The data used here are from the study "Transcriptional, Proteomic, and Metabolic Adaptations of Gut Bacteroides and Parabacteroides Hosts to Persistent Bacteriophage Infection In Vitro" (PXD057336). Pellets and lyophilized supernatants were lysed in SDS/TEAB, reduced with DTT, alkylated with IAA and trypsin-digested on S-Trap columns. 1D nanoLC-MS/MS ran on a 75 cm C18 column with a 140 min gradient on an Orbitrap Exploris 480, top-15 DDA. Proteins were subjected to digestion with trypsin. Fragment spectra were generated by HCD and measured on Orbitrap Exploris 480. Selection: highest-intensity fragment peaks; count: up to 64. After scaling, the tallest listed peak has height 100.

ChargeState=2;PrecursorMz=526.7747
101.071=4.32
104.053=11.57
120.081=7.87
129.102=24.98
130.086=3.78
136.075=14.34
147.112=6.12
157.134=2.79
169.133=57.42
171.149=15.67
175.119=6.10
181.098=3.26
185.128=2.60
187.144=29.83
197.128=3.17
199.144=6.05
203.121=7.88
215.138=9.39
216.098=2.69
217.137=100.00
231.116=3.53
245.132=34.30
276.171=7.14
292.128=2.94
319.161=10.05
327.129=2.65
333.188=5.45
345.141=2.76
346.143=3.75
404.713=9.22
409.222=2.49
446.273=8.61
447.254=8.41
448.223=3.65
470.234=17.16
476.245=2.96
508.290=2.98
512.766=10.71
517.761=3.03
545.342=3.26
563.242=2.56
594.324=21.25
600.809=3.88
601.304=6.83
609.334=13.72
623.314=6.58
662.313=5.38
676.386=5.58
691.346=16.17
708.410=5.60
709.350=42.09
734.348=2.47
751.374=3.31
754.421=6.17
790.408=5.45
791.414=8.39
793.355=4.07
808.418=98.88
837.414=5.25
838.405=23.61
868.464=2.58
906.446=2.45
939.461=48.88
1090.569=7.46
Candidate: IMVDFKGDK
Confidence: secure, 99%
Modified residues: none
Calculated mass: 1051.5372 Da
Precursor error: -2.2 ppm
Share of listed intensity explained: 61%
Backbone bonds with an ion: 8 of 8
What each peak is:
101.071=4.32 <unassigned>
104.053=11.57 <immonium M>
120.081=7.87 <immonium F>
129.102=24.98 <y1-H2O>
130.086=3.78 <y1-NH3>
136.075=14.34 <unassigned>
147.112=6.12 <y1>
157.134=2.79 <unassigned>
169.133=57.42 <unassigned>
171.149=15.67 <unassigned>
175.119=6.10 <unassigned>
181.098=3.26 <unassigned>
185.128=2.60 <unassigned>
187.144=29.83 <unassigned>
197.128=3.17 <unassigned>
199.144=6.05 <unassigned>
203.121=7.88 <internal MV-CO>
215.138=9.39 <unassigned>
216.098=2.69 <unassigned>
217.137=100.00 <a2>
231.116=3.53 <internal MV>
245.132=34.30 <b2>
276.171=7.14 <internal FK>
292.128=2.94 <unassigned>
319.161=10.05 <y3>
327.129=2.65 <unassigned>
333.188=5.45 <unassigned>
345.141=2.76 <unassigned>
346.143=3.75 <internal MVD>
404.713=9.22 <y7²⁺>
409.222=2.49 <unassigned>
446.273=8.61 <unassigned>
447.254=8.41 <y4>
448.223=3.65 <unassigned>
470.234=17.16 <y8²⁺>
476.245=2.96 <unassigned>
508.290=2.98 <unassigned>
512.766=10.71 <unassigned>
517.761=3.03 <unassigned>
545.342=3.26 <unassigned>
563.242=2.56 <unassigned>
594.324=21.25 <y5>
600.809=3.88 <unassigned>
601.304=6.83 <unassigned>
609.334=13.72 <unassigned>
623.314=6.58 <unassigned>
662.313=5.38 <unassigned>
676.386=5.58 <unassigned>
691.346=16.17 <y6-H2O>
708.410=5.60 <unassigned>
709.350=42.09 <y6>
734.348=2.47 <unassigned>
751.374=3.31 <unassigned>
754.421=6.17 <unassigned>
790.408=5.45 <y7-H2O>
791.414=8.39 <b7>
793.355=4.07 <unassigned>
808.418=98.88 <y7>
837.414=5.25 <unassigned>
838.405=23.61 <unassigned>
868.464=2.58 <unassigned>
906.446=2.45 <b8>
939.461=48.88 <y8>
1090.569=7.46 <unassigned>
Likely interfering peptide: VVYQGNKDMVITGR, charge 3, m/z 527.28; its peaks: 175.119 y1; 199.144 b2; 333.188 y3; 446.273 y4; 545.342 y5; 1090.569 y10